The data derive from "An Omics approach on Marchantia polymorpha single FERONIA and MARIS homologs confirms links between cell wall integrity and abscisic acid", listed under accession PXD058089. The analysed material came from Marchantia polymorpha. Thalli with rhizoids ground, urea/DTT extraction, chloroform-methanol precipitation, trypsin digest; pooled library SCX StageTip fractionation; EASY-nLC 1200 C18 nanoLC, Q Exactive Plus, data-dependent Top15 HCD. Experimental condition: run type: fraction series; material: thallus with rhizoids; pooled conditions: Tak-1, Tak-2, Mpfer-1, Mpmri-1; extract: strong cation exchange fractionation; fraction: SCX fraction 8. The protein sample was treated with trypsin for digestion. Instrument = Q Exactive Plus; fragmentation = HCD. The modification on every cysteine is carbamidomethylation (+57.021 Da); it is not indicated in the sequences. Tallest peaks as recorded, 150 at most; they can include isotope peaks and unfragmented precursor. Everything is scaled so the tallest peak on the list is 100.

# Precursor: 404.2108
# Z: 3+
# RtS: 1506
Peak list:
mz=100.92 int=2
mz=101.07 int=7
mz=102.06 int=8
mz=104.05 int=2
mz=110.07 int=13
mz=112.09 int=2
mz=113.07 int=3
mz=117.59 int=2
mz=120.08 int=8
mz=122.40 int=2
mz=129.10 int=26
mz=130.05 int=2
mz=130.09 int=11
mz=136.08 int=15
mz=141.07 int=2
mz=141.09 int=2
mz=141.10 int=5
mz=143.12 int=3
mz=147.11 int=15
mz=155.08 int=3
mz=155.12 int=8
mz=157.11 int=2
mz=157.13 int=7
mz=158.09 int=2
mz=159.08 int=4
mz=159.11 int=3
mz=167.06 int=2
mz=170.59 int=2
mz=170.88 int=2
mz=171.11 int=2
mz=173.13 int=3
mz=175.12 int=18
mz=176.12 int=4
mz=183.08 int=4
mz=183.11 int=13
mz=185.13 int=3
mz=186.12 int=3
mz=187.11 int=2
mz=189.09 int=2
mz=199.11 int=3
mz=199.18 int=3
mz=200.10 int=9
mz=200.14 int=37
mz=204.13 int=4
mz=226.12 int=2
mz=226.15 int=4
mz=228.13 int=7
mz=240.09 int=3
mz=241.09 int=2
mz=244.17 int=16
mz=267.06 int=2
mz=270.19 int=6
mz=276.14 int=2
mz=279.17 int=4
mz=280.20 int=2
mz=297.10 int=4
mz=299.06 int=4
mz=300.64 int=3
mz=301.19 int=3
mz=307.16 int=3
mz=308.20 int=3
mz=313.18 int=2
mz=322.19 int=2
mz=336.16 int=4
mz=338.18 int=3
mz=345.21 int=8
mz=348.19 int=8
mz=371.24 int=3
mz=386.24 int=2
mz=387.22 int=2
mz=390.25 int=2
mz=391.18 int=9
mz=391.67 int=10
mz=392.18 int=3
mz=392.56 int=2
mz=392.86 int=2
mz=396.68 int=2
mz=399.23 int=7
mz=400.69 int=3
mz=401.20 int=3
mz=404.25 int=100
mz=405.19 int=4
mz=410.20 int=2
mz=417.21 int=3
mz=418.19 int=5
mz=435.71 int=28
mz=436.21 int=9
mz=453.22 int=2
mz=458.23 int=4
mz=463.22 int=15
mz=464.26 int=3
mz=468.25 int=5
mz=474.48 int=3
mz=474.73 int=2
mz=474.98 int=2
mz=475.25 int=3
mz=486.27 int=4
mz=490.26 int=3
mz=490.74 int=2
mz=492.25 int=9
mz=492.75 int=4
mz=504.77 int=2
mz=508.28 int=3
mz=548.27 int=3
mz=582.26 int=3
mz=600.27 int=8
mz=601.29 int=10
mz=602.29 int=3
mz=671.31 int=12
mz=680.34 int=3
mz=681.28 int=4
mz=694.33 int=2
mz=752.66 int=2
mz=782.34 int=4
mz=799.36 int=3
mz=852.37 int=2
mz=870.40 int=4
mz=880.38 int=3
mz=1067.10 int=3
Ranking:
  NLIAQAHN[Deamidated]GSGK	99%
Modifications: deamidation on N8
Chemical formula: C50H83N17O18
Bond coverage: 9 of 11
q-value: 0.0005
Taxon: Marchantia polymorpha
Precursor neutral mass: 1209.611 Da
Order not shown by the fragments: N1-L2, G9-S10
Explained peaks:
200.14: a2
435.71: y9++
129.10: y1-H2O
463.22: y5
147.11: y1
110.07: imm H
671.31: y7
130.09: y1-NH3
391.67: y8-NH3++
492.25: y10++
436.21: y9++ isotope
391.18: y8-H2O++
348.19: y4
600.27: y6
228.13: b2
101.07: imm Q
870.40: y9
782.34: y8-NH3
204.13: y2
336.16: y7++
492.75: y10++ isotope
186.12: y2-H2O
300.64: y6++
392.18: y8-NH3++ isotope
799.36: y8
582.26: y6-H2O
313.18: int IAQ
187.11: y2-NH3